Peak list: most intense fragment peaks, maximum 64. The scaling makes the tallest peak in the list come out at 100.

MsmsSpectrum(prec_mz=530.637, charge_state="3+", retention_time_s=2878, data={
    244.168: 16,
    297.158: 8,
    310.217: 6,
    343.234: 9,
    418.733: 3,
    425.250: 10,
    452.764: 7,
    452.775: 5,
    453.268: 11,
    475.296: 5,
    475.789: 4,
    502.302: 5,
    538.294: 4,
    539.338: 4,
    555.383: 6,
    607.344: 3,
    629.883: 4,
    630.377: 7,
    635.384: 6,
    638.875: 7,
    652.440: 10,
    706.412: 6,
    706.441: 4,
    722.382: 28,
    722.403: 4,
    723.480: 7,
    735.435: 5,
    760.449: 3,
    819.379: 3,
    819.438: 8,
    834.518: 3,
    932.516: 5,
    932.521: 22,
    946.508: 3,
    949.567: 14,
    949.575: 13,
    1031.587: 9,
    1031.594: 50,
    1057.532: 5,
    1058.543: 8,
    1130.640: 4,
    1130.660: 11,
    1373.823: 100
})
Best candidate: SEPQAKPEAPLVVPK (confidence 99%)
Mods: none; Elemental formula: C72H120N18O22; Backbone bonds with an ion: 9 of 14; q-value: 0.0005; Order not shown by the fragments: S1-E2, P3-A5, P7-E8, L11-V12
Fragment assignments: 244.168: y2, 343.234: y3, 555.383: y5, 652.440: y6, 723.480: y7, 949.575: y9, 475.296: y9²⁺, 539.338: y10²⁺, 1373.823: y13, 722.403: b14²⁺, 706.441: y7-NH3, 834.518: y8-H2O, 629.883: y12-H2O²⁺, 630.377: y12-NH3²⁺, 297.158: int. PQA, 425.250: int. PQAK, 607.344: int. PEAPLV

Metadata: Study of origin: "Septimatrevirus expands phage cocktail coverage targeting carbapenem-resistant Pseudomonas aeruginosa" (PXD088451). Digestion: trypsin. Measured on timsTOF HT.